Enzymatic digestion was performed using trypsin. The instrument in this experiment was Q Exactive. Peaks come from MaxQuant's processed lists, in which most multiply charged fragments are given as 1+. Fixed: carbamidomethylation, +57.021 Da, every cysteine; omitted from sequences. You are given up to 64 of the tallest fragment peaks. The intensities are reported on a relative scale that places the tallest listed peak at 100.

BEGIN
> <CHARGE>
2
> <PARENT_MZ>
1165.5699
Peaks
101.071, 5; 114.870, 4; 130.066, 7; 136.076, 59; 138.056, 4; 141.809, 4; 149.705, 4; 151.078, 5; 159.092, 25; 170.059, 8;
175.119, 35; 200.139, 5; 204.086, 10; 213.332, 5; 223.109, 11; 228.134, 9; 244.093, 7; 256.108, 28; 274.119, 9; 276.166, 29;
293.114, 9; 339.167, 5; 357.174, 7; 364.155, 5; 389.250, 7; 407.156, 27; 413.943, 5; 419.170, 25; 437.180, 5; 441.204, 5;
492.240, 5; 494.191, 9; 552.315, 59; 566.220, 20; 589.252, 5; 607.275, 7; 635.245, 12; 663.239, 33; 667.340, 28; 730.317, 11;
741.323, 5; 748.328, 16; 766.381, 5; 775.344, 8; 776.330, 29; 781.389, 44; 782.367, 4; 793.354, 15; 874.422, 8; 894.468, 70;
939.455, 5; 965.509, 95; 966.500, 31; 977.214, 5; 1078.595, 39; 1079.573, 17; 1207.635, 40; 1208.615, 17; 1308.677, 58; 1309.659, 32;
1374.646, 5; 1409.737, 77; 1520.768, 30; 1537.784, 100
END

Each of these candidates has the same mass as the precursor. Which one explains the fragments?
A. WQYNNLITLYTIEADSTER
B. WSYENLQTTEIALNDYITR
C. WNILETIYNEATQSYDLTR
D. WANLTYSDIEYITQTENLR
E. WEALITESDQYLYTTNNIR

B, sequence WSYENLQTTEIALNDYITR. Number of matched b and y ions: 4 for A, 17 for B, 4 for C, 1 for D and 1 for E.

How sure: 0.99
Marked peaks: 101.071 (Imm-Q) | 136.076 (Imm-Y) | 159.092 (Imm-W) | 175.119 (y(1)) | 200.139 (int. NL-CO) | 228.134 (int. NL) | 244.093 (int. EN) | 256.108 (b(2)-H2O) | 274.119 (b(2)) | 276.166 (y(2)) | 293.114 (int. YE) | 389.250 (y(3)) | 407.156 (int. YEN) | 419.170 (b(3)-H2O) | 437.180 (b(3)) | 494.191 (int. SYEN) | 552.315 (y(4)) | 566.220 (b(4)) | 663.239 (b(5)-NH3) | 667.340 (y(5)) | 775.344 (b(6)-H2O) | 776.330 (b(6)-NH3) | 781.389 (y(6)) | 793.354 (b(6)) | 894.468 (y(7)) | 965.509 (y(8)) | 1078.595 (y(9)) | 1207.635 (y(10)) | 1308.677 (y(11)) | 1409.737 (y(12)) | 1520.768 (y(13)-NH3) | 1537.784 (y(13))